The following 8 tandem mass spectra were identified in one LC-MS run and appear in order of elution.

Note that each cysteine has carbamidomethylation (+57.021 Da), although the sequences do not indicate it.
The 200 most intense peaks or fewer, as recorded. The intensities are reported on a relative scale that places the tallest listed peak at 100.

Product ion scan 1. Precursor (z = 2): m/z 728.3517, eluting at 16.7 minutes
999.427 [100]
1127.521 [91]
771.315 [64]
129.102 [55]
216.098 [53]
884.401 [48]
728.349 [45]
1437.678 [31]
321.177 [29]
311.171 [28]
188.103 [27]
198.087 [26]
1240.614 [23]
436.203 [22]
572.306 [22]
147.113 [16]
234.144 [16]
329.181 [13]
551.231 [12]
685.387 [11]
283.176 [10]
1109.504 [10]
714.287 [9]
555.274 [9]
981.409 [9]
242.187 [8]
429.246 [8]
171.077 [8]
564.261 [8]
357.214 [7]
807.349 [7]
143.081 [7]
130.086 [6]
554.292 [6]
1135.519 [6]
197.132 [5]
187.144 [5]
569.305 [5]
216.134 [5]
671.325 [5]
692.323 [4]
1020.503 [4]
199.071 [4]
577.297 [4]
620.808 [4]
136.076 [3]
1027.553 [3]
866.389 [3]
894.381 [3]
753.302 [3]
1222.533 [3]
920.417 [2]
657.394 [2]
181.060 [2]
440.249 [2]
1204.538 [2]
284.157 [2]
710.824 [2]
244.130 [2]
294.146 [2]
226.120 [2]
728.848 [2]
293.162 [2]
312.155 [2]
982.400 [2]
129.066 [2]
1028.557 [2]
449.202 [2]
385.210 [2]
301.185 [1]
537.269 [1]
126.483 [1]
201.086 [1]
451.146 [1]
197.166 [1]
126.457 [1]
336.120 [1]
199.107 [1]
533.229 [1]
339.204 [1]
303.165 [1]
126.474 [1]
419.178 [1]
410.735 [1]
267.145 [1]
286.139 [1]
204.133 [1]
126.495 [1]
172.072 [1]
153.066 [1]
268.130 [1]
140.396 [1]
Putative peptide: NTIKDIGYDDSSK [0.99]
Peak assignments:
y1	147.11
y2	234.14
y3	321.18
y4	436.20
y5	551.23
y6	714.29
y7	771.32
y8	884.40
y9	999.43
y10	1127.52
y10 2+	564.26
y11	1240.61
y11 2+	620.81
y12 2+	671.33
b2	216.10
b3	329.18
b5	572.31
b6	685.39
b9	1020.50
b10	1135.52
y1-H2O	129.10
y1-NH3	130.09
y2-H2O	216.13
y3-H2O	303.17
y4-NH3	419.18
y7-H2O	753.30
y8-H2O	866.39
y9-H2O	981.41
y9-NH3	982.40
y10-H2O	1109.50
b2-H2O	198.09
b2-NH3	199.07
b3-H2O	311.17
b3-NH3	312.16
b4-NH3	440.25
b5-H2O	554.29
b5-NH3	555.27
b11-H2O	1204.54
a2	188.10
a3	301.19
a6	657.39
precursor 2+	728.35
internal IK	242.19
internal KD	244.13
internal DIG	286.14
internal GYD	336.12
internal IKD	357.21
internal DIGY	449.20
internal GYDD	451.15
Imm-Y	136.08
precursor 2+ isotope	728.85

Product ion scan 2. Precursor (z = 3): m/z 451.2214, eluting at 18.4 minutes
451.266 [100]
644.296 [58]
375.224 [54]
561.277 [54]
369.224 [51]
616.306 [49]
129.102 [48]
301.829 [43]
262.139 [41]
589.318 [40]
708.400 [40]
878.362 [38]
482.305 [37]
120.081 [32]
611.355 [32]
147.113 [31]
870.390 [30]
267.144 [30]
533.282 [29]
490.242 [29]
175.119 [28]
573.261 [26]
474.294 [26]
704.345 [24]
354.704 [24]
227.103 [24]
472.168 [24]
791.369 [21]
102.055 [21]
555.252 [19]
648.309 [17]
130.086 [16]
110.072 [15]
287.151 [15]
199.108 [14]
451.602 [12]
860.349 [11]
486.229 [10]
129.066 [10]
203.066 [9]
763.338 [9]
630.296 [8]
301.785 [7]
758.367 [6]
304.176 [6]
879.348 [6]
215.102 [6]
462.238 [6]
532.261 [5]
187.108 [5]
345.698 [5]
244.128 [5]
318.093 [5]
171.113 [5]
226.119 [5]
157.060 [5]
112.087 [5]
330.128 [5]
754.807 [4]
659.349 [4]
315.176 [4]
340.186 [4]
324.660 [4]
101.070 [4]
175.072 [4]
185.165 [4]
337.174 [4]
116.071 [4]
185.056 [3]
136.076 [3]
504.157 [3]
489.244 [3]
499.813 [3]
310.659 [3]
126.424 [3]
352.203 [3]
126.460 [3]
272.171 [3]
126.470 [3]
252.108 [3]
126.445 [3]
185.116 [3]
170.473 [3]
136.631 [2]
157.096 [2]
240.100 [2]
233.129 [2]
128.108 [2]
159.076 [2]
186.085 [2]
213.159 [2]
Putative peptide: FREGASDDVLDK [0.99]
Peak assignments:
y1	147.11
y2	262.14
y3	375.22
y4	474.29
y5	589.32
y6	704.35
b2	304.18
b4	490.24
b5	561.28
b6	648.31
b6 2+	324.66
b7	763.34
b8	878.36
y1-H2O	129.10
y1-NH3	130.09
y2-H2O	244.13
b2-NH3	287.15
b6-H2O	630.30
b8-H2O	860.35
a5	533.28
internal SDD	318.09
internal DDV	330.13
Imm-E	102.06
Imm-R-NH3	112.09
Imm-F	120.08
Probable second peptide in the scan: RAEESAPELPPR (3+), giving y1 175.12, y2 272.17, y3 369.22, y4 482.31, b4 486.23, b5 573.26, b6 644.30, y6 708.40, b8 870.39

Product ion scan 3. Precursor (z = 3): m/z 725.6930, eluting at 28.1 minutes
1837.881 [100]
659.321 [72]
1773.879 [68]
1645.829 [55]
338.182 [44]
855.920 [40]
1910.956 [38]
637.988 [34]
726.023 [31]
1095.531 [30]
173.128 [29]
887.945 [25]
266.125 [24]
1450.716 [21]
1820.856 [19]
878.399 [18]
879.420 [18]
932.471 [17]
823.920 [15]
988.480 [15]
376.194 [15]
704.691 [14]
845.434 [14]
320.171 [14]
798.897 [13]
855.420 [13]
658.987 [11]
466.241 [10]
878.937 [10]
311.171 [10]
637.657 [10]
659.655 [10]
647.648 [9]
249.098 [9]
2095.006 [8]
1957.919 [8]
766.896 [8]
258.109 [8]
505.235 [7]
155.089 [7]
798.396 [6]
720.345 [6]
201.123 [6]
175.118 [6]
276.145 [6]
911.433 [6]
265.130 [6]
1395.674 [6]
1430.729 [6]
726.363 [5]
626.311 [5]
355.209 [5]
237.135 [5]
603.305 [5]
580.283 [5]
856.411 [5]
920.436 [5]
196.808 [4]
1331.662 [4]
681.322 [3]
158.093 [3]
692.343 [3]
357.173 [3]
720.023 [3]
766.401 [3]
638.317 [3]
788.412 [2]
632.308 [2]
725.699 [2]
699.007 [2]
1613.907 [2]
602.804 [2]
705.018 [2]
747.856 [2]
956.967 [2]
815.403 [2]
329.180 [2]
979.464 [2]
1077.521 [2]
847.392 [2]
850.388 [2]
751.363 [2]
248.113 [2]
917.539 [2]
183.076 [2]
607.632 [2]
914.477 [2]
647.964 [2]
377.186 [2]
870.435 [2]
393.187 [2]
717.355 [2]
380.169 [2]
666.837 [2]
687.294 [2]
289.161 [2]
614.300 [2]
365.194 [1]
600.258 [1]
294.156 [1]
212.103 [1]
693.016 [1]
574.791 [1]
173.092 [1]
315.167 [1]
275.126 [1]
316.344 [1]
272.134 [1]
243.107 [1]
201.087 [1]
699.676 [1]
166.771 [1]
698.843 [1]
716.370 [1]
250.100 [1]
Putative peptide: TVHQNTVTM[Oxidation]LRPFEESGGR [0.99]
Peak assignments:
y1	175.12
y3	289.16
y4	376.19
y5	505.24
y8	878.40
y12	1395.67
y14 2+	798.40
y15 2+	855.42
y16	1837.88
y17 3+	658.99
b2	201.12
b3	338.18
b4	466.24
b5	580.28
y1-NH3	158.09
y3-NH3	272.13
y12-CH4SO	1331.66
y13-CH4SO	1430.73
y14-CH4SO 2+	766.40
y15-CH4SO	1645.83
y16-CH4SO	1773.88
y16-NH3	1820.86
y17-CH4SO	1910.96
y17-NH3	1957.92
y17-NH3 2+	979.46
b3-H2O	320.17
a2	173.13
precursor-NH3 3+	720.02
internal NTV	315.17
internal VHQ	365.19
internal HQN	380.17
Probable second peptide in the scan: EAGVYSGAQDEVVK (2+), giving b2 201.09, b3 258.11, y7 788.41, y8 845.43, y9 932.47, y10 1095.53

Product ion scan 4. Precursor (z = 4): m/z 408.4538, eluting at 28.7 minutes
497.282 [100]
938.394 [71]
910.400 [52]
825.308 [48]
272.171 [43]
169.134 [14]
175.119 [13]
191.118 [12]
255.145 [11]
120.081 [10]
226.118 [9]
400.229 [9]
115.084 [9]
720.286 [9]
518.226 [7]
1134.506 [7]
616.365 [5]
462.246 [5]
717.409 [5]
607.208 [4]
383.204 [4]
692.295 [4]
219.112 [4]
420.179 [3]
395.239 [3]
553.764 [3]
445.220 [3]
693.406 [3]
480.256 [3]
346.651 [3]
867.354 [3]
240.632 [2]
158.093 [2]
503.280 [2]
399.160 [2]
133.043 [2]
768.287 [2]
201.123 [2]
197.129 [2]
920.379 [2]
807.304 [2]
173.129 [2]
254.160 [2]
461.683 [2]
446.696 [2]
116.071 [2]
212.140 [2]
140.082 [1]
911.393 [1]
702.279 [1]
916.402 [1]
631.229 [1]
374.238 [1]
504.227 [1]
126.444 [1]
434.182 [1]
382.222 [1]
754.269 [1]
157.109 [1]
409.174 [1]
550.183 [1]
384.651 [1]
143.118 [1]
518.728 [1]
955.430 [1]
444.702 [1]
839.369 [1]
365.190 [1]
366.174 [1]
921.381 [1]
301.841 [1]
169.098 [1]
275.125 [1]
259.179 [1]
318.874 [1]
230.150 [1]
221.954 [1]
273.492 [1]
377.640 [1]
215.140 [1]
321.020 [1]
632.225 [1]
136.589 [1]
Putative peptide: AFCDHHGIPVPQPR [0.99]
Peak assignments:
y1	175.12
y2	272.17
y2 2+	136.59
y3	400.23
y4	497.28
y6	693.41
b2	219.11
b5	631.23
b6	768.29
b6 2+	384.65
b7	825.31
b8	938.39
b9 2+	518.23
b10	1134.51
y1-H2O	157.11
y1-NH3	158.09
y2-H2O	254.16
y2-NH3	255.15
y3-H2O	382.22
y3-NH3	383.20
y4-NH3	480.26
y4-NH3 2+	240.63
b7-H2O	807.30
b8-H2O	920.38
a2	191.12
a8	910.40
internal PV-CO	169.13
internal PV	197.13
internal PQ	226.12
internal HH	275.13
internal CDHH	550.18
Imm-F	120.08
Imm-C(cam)	133.04
b9 2+ isotope	518.73
b8-H2O isotope	921.38
Probable second peptide in the scan: VTLELGGK (2+), giving b2 201.12, y4 374.24, y5 503.28, y6 616.37, y7 717.41

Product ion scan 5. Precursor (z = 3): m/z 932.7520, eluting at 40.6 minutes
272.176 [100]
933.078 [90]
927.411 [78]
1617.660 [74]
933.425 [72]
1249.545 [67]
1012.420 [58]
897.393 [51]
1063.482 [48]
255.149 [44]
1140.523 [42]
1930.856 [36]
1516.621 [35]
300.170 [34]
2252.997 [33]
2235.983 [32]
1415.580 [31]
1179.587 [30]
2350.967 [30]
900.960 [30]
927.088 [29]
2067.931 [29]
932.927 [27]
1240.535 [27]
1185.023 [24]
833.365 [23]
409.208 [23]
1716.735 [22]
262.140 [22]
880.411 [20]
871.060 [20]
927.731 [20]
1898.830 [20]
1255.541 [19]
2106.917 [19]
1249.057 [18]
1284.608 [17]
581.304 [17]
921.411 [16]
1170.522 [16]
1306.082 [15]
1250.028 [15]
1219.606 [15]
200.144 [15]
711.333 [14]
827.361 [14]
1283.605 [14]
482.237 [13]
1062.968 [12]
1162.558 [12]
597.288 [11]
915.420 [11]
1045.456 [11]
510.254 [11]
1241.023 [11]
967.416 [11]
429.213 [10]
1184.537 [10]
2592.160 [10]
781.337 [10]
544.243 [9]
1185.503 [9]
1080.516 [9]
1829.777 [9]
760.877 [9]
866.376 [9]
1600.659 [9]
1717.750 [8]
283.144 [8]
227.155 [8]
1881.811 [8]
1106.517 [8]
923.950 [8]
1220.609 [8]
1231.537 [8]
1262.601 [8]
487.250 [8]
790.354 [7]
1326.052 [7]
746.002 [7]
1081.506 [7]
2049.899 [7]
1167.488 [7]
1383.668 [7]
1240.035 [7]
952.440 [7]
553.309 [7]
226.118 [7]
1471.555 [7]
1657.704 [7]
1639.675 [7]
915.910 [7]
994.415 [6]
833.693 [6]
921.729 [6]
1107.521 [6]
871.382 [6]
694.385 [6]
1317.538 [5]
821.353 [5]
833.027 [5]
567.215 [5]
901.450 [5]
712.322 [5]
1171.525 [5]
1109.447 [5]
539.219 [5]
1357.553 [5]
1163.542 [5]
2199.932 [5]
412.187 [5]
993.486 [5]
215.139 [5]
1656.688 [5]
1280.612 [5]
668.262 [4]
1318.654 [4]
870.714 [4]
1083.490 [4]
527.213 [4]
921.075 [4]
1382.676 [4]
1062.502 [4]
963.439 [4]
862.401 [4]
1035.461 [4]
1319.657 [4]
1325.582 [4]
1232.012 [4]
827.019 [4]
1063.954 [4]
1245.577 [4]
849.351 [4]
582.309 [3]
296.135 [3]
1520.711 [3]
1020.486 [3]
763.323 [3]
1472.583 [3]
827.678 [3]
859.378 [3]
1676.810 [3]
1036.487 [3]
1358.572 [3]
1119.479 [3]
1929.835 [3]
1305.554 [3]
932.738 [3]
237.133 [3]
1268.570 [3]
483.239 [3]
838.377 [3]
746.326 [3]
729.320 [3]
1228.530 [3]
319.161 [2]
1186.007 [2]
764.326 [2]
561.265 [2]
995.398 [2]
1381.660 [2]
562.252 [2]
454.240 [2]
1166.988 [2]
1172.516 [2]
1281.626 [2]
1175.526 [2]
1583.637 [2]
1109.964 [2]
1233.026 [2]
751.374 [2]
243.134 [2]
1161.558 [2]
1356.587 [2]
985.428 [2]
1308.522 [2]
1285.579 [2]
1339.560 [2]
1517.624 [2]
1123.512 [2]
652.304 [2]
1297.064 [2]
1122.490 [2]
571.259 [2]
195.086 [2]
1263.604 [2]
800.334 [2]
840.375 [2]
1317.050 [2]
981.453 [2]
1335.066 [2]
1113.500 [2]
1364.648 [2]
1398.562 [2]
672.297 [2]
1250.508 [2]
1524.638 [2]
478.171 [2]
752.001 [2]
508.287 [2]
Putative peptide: WLEDQGHTLVTTCDKDGENSTFDK [0.99]
Peak assignments:
y2	262.14
y3	409.21
y4	510.25
y5	597.29
y6	711.33
y7	840.38
y8	897.39
y9	1012.42
y10	1140.52
y11	1255.54
y12	1415.58
y13	1516.62
y14	1617.66
y15	1716.74
y16 2+	915.42
y17	1930.86
y18	2067.93
y19 2+	1062.97
y20	2253.00
y21 2+	1184.54
y22 2+	1249.06
y22 3+	833.03
b2	300.17
b3	429.21
b4	544.24
b5	672.30
b6	729.32
b7	866.38
b8	967.42
b9	1080.52
b10	1179.59
b11	1280.61
b12	1381.66
b19	2199.93
b23 2+	1325.58
y9-H2O	994.42
y9-NH3	995.40
y10-H2O	1122.49
y10-NH3	1123.51
y10-NH3 2+	562.25
y12-NH3	1398.56
y14-NH3	1600.66
y14-H2O 2+	800.33
y18-H2O	2049.90
y19-H2O	2106.92
y20-NH3	2235.98
y21-NH3	2350.97
y21-H2O 2+	1175.53
y22-H2O 2+	1240.04
y22-NH3 2+	1240.54
y23-H2O	2592.16
y23-NH3 2+	1297.06
b7-NH3	849.35
b9-H2O	1062.50
b9-NH3	1063.48
b10-H2O	1161.56
b10-NH3	1162.56
b11-H2O	1262.60
b12-NH3	1364.65
b14-NH3	1639.68
b16-H2O	1881.81
b21-H2O 2+	1185.50
b23-NH3 2+	1317.05
a2	272.18
precursor-NH3 3+	927.09
internal GH	195.09
internal TL	215.14
internal LE	243.13
internal GHT	296.14
b21-H2O 2+ isotope	1186.01
b11-H2O isotope	1263.60
b11 isotope	1281.63
y13 isotope	1517.62
y15 isotope	1717.75
Probable second peptide in the scan: STGVHVLSMAASGSSGM[Oxidation]LR (2+), giving b5 482.24, b6 581.30, b7 694.39, y11 1083.49, y12 1170.52, y13 1283.61, y14 1382.68

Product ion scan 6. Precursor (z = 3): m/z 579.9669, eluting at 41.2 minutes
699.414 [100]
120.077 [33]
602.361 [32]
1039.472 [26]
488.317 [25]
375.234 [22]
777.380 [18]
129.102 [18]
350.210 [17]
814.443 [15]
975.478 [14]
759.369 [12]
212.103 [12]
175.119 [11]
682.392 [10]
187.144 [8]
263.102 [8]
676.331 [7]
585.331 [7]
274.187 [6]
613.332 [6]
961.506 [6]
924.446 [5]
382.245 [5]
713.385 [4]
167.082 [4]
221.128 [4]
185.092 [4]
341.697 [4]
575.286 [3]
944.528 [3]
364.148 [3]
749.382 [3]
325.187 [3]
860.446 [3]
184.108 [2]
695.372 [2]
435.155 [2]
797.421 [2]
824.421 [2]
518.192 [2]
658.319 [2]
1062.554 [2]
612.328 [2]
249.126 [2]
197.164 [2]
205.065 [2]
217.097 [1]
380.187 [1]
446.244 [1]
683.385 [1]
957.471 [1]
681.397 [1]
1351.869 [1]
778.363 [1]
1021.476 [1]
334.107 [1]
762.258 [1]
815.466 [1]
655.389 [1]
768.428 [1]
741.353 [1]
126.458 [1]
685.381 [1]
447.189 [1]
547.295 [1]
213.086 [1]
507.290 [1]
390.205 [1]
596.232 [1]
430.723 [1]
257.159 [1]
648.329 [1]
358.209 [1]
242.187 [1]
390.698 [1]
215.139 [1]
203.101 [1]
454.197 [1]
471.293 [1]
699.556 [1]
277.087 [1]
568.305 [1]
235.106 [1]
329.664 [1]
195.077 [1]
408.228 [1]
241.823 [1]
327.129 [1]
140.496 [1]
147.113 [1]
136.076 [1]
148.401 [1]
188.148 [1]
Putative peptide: KIGM[Oxidation]ETTFDPNLTVR [0.99]
Peak assignments:
y1	175.12
y2	274.19
y3	375.23
y4	488.32
y5	602.36
y6	699.41
y6 2+	350.21
y7	814.44
y8	961.51
y9	1062.55
b2	242.19
b4	446.24
b5	575.29
b6	676.33
b7	777.38
b8	924.45
b9	1039.47
y2-NH3	257.16
y3-NH3	358.21
y4-NH3	471.29
y5-NH3	585.33
y6-H2O	681.40
y6-NH3	682.39
y6-NH3 2+	341.70
y7-NH3	797.42
b4-CH4SO	382.25
b6-H2O	658.32
b6-H2O 2+	329.66
b7-CH4SO	713.39
b7-H2O	759.37
b7-H2O 2+	380.19
b8-CH4SO	860.45
b9-CH4SO	975.48
a7	749.38
internal PN-CO	184.11
internal DP-CO	185.09
internal LT-CO	187.14
internal TT	203.10
internal GM[Oxidation]	205.07
internal PN	212.10
internal DP	213.09
internal LT	215.14
internal FD-CO	235.11
internal FD	263.10
internal M[Oxidation]E	277.09
internal PNL	325.19
internal DPN	327.13
internal GM[Oxidation]E	334.11
internal TFD	364.15
internal GM[Oxidation]ET	435.16
internal IGM[Oxidation]E	447.19
internal LT-CO isotope	188.15

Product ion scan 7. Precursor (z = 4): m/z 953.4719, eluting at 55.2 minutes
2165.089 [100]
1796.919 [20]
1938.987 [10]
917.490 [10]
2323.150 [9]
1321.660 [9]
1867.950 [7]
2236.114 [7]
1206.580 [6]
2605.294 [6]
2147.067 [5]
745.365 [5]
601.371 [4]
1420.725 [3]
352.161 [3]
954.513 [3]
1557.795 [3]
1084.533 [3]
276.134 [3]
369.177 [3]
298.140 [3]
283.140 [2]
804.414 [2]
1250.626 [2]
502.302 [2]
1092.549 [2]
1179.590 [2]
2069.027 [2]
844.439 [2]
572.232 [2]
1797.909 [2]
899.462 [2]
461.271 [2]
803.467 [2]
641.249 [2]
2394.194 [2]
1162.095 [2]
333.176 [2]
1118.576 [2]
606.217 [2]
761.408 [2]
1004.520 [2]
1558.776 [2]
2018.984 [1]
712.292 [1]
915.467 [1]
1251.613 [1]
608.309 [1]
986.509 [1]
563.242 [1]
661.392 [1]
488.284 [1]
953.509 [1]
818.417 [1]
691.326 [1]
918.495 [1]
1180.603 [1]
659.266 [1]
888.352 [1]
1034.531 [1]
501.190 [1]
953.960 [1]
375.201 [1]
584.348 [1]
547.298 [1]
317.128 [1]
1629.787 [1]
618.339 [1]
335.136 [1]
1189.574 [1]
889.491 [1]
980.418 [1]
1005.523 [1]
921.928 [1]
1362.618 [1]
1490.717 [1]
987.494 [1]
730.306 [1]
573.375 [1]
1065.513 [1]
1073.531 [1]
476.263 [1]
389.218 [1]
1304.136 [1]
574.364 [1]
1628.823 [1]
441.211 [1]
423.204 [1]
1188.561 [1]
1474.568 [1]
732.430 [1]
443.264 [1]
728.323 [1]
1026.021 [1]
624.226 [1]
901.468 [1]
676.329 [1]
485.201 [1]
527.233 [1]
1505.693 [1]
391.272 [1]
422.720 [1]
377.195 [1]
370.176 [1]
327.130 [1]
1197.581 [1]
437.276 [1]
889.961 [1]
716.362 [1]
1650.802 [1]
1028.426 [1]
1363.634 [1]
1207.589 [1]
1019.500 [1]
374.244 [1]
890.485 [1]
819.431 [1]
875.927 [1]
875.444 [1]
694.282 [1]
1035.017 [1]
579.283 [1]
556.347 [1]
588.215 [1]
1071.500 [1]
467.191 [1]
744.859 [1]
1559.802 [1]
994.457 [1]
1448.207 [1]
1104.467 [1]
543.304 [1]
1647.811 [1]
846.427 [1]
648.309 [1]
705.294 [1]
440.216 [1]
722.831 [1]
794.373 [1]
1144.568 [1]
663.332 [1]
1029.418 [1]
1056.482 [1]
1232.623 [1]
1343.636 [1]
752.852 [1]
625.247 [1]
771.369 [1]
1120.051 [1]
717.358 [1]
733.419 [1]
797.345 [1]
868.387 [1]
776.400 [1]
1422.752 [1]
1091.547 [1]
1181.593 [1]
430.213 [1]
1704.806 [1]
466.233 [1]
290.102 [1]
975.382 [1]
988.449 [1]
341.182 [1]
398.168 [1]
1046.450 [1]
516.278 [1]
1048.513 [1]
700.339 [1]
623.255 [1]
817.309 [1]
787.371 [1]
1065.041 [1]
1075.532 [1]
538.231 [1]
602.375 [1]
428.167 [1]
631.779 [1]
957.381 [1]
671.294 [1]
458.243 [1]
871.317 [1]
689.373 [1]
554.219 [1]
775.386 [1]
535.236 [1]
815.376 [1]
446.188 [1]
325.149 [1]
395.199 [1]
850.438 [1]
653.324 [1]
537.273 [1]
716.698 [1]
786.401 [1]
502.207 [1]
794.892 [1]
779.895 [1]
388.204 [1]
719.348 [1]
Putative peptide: LIFQVCGVSSDPNASAPEAAPAAHVAASSSDAASIKGEK [0.99]
Peak assignments:
y3	333.18
y4	461.27
y5	574.36
y6	661.39
y7	732.43
y8	803.47
y11	1092.55
y12	1179.59
y13	1250.63
y14	1321.66
y15	1420.73
y16	1557.80
y17	1628.82
y18 2+	850.44
y19	1796.92
y20	1867.95
y21	1938.99
y22 2+	1034.53
y23	2165.09
y24	2236.11
y24 2+	1118.58
y25	2323.15
y25 2+	1162.10
y26	2394.19
y26 2+	1197.58
y28	2605.29
b3	374.24
b4	502.30
b5	601.37
b6	761.41
b7	818.42
b8	917.49
b9	1004.52
b10	1091.55
b11	1206.58
y4-H2O	443.26
y5-H2O	556.35
y9-NH3	901.47
y11-NH3	1075.53
y13-H2O	1232.62
y19-H2O 2+	889.96
y22-NH3 2+	1026.02
y23-H2O	2147.07
b5-NH3	584.35
b9-H2O	986.51
b9-NH3	987.49
b10-H2O	1073.53
b11-H2O	1188.56
b11-NH3	1189.57
b16-NH3	1629.79
a5	573.38
a8	889.49
internal FQ	276.13
internal PNA	283.14
internal APE	298.14
internal VCG	317.13
internal DPN	327.13
internal APEA	369.18
internal FQV	375.20
internal PAAH	377.20
internal IFQ	389.22
internal DPNA	398.17
internal PNASA	441.21
internal PEAAP	466.23
internal PAAHV	476.26
internal IFQV	488.28
internal FQVC	535.24
internal PAAHVA	547.30
b5 isotope	602.38
b8 isotope	918.50
b9 isotope	1005.52
y12 isotope	1180.60
b11 isotope	1207.59
y19 isotope	1797.91

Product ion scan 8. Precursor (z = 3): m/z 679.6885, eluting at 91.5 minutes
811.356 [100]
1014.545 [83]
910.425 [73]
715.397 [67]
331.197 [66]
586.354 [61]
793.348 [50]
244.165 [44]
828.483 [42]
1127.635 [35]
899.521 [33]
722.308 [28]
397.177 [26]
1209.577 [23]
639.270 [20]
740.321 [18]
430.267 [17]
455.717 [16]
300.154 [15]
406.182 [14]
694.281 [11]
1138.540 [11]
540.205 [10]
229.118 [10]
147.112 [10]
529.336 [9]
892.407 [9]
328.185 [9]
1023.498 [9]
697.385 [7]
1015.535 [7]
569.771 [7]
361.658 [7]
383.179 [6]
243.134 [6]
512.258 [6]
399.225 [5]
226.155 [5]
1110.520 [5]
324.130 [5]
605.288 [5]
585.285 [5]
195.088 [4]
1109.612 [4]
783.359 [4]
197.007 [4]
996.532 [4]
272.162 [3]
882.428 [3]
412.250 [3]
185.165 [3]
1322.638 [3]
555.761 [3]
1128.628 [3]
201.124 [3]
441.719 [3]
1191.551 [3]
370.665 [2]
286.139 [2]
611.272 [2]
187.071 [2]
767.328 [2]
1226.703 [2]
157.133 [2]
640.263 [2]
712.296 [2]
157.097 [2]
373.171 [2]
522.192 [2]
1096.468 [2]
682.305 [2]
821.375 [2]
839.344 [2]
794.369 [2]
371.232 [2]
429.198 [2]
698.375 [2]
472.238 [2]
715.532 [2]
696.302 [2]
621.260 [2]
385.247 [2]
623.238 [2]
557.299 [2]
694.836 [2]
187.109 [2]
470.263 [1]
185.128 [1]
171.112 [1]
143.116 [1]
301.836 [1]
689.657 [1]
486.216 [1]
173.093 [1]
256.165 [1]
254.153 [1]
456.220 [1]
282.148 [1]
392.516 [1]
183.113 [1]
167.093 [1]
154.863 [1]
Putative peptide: GHESEVTAVLDALEGVVSPK [0.99]
Peak assignments:
y1	147.11
y2	244.17
y3	331.20
y4	430.27
y5	529.34
y6	586.35
y7	715.40
y8	828.48
y9	899.52
y10	1014.55
y11	1127.64
y12	1226.70
b2	195.09
b3	324.13
b5	540.21
b6	639.27
b7	740.32
b7 2+	370.67
b8	811.36
b8 2+	406.18
b9	910.43
b9 2+	455.72
b10	1023.50
b10 2+	512.26
b11	1138.54
b11 2+	569.77
b12	1209.58
b12 2+	605.29
y2-H2O	226.16
y3-H2O 2+	157.10
y4-H2O	412.25
y5-H2O 2+	256.17
y7-H2O	697.39
y7-NH3	698.38
y10-H2O	996.53
y11-H2O	1109.61
b5-H2O	522.19
b6-H2O	621.26
b7-H2O	722.31
b7-H2O 2+	361.66
b8-H2O	793.35
b8-H2O 2+	397.18
b9-H2O	892.41
b12-H2O	1191.55
a2	167.09
a8	783.36
a9	882.43
internal AV-CO	143.12
internal AL-CO	157.13
internal AV	171.11
internal TA	173.09
internal VT-H2O	183.11
internal AL	185.13
internal DA	187.07
internal VS	187.11
internal VT	201.12
internal EV	229.12
internal LE	243.13
internal VTA	272.16
internal EGV	286.14
internal LDA	300.15
internal VLD	328.19
internal VTAV	371.23
internal TAVL	385.25
internal AVLD	399.23
internal DALE	429.20
b9 2+ isotope	456.22

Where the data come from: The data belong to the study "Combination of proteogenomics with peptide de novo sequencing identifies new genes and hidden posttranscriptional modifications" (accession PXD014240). The material is from Sordaria macrospora. Cleavage enzyme: trypsin.